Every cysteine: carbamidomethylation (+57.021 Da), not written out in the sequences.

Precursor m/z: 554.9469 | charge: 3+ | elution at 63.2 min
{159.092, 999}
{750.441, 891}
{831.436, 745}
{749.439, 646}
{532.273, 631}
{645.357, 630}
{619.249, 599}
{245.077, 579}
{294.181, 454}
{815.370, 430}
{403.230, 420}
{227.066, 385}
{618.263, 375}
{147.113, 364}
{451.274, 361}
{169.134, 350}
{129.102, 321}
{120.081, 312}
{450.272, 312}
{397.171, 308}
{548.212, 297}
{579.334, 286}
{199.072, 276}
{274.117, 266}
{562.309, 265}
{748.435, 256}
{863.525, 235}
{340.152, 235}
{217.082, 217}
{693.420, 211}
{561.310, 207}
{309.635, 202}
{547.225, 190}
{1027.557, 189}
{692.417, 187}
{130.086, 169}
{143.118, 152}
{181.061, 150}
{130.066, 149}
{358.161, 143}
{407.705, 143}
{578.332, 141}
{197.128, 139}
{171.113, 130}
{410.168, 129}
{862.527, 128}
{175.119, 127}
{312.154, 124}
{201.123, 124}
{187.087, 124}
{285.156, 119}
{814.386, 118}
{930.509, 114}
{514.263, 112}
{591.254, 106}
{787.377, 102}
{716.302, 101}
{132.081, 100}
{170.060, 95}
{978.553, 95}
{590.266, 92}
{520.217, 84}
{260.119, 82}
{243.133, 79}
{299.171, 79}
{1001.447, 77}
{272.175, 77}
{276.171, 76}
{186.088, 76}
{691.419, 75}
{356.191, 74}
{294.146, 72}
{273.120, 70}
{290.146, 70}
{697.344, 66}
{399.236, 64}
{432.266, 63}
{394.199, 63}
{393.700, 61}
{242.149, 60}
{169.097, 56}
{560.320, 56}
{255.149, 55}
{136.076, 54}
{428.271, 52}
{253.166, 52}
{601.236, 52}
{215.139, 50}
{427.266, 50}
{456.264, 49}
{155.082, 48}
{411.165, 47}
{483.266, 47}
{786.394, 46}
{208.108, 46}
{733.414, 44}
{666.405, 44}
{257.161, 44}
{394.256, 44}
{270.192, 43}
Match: QPSDHAPVWLELRD (confidence 99%)
Modifications: none | Theoretical neutral mass: 1661.8162 Da | Matched intensity: 38% | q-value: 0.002 | Taxon: Myxococcus xanthus | Measured neutral mass: 1661.819 Da | Order taken from the database: Q1-A6, R13-D14
Ion assignments:
  290.146 y_2
  403.230 y_3
  532.273 y_4
  645.357 y_5
  831.436 y_6
  930.509 y_7
  1027.557 y_8
  273.120 y_2-NH3
  514.263 y_4-H2O
  407.705 y_6-NH3(2+)
  208.108 b_2-H2O
  410.168 b_4-H2O
  547.225 b_5-H2O
  548.212 b_5-NH3
  274.117 b_5-H2O(2+)
  618.263 b_6-H2O
  619.249 b_6-NH3
  309.635 b_6-H2O(2+)
  716.302 b_7-NH3
  358.161 b_7-H2O(2+)
  814.386 b_8-H2O
  815.370 b_8-NH3
  1001.447 b_9-NH3
  285.156 a_3
  399.236 int. VWL
  411.165 int. SDHA
  159.092 imm. W

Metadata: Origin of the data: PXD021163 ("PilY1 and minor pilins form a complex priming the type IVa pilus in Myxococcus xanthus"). Origin (species): Myxococcus xanthus DK 1622. Experimental condition: strain: DK1622 derivative. The proteins were cleaved with trypsin. The instrument was Q Exactive.